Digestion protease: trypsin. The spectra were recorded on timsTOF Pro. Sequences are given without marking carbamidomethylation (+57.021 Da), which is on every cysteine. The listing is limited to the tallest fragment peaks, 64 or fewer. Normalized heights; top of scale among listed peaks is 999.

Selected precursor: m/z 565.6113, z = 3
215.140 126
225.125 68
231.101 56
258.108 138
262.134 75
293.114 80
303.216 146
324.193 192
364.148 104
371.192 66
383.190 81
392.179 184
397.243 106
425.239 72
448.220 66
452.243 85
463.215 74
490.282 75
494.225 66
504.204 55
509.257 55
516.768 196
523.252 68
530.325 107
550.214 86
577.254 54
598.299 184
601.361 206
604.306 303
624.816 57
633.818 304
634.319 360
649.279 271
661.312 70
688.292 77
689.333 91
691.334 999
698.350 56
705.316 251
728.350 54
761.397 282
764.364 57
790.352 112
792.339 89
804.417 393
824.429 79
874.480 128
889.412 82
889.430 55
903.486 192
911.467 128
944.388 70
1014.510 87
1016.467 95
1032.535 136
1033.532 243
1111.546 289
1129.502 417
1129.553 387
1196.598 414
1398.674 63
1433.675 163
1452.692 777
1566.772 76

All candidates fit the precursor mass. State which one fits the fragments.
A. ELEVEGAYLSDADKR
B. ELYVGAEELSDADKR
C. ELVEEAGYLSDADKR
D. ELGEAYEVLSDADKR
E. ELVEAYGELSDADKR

D. The counts of b and y ions that match are 6 for A, 5 for B, 6 for C, 12 for D and 5 for E.

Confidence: 99%
Interpreted peaks:
- 215.140: a2
- 225.125: b2-H2O
- 258.108: int. GEA
- 293.114: int. YE
- 303.216: y2
- 364.148: int. EAY
- 371.192: int. LGEA
- 392.179: int. YEV
- 452.243: y8++
- 463.215: int. AYEV
- 516.768: y9++
- 598.299: y10++
- 604.306: y5
- 624.816: y11-H2O++
- 633.818: y11++
- 634.319: y11++ isotope
- 689.333: y12-H2O++
- 691.334: y6
- 792.339: b7
- 804.417: y7
- 903.486: y8
- 1014.510: y9-H2O
- 1032.535: y9
- 1452.692: y13